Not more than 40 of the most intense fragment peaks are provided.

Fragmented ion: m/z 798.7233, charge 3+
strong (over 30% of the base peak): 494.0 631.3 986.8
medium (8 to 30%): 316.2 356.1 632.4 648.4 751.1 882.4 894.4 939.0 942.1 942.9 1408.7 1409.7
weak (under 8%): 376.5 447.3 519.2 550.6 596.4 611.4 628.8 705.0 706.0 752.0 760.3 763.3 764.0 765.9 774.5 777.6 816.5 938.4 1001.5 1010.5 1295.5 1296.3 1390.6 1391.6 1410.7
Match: NGM[+15.9949]TVLMMGSADALPEEPSAK[+229.1629]
Posterior probability: 0.98
Intensity explained: 78% | Bonds covered: 9 of 20 | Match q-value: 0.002 | Precursor neutral mass: 2393.148 Da
Explained peaks:
ion	m/z
y1 +K[+229.1629]	376.5
y2 +A	447.3
y4 +PS	631.3
y4^2	316.2
y5 +E	760.3
y7 +PE	986.8
y7^2	494.0
y8^2 +L	550.6
y13^2	751.1
y14^2 +M	816.5
y16^2 +LM	938.4
b5	519.2
b7 +LM	763.3
b8 +M	894.4
b13	1295.5
b13^2	648.4
b14 +L	1408.7
b14^2	705.0
b14-H2O	1390.6
b17^2 or y15^2	882.4
b13+i	1296.3
b14-H2O+i	1391.6
b14+i	1409.7

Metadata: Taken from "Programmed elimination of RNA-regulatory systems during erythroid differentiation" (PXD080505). The study's record names Homo sapiens and Mus musculus. Sample conditions: material: sorted blood reticulocytes; method: TMT multiplexed, SPS-MS3 with FAIMS; fraction: BPRP fraction 11. Cleaved with trypsin. Fragmentation technique: CID. Fragment tolerance: 0.5 m/z.